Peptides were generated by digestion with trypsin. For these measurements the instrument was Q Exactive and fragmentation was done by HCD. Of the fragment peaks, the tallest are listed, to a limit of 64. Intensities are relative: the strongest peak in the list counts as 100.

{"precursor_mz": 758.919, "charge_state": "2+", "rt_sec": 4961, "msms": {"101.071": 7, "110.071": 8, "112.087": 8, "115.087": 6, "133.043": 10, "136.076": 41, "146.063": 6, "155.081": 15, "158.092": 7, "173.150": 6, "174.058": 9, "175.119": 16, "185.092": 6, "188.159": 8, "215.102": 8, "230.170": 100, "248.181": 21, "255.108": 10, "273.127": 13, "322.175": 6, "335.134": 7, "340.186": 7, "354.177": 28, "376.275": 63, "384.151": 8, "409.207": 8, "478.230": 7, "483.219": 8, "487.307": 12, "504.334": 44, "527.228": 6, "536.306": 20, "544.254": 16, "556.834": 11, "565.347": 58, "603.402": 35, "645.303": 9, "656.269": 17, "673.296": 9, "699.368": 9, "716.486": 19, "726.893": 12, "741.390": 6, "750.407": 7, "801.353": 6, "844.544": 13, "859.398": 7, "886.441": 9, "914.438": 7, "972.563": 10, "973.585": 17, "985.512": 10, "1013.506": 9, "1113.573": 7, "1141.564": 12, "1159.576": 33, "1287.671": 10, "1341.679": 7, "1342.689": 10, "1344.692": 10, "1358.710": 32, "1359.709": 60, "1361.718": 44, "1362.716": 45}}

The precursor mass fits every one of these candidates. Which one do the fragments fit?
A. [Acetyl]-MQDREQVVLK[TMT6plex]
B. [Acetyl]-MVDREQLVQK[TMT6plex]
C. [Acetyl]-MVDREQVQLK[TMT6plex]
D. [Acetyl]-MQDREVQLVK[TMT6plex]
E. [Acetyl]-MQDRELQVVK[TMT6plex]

B: [Acetyl]-MVDREQLVQK[TMT6plex].

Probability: 0.99
Fragment assignments:
101.071: imm(Q)
112.087: imm(R-NH3)
146.063: a1
174.058: b1
230.170: cleaved tag
273.127: b2
376.275: y1
504.334: y2
527.228: b4-NH3
544.254: b4
556.834: y7-NH3²⁺
565.347: y7²⁺
603.402: y3
645.303: a5
656.269: b5-NH3
673.296: b5
716.486: y4
750.407: prec-NH3²⁺
801.353: b6
844.544: y5
886.441: a7
914.438: b7
973.585: y6
985.512: a8
1013.506: b8
1113.573: a9
1141.564: b9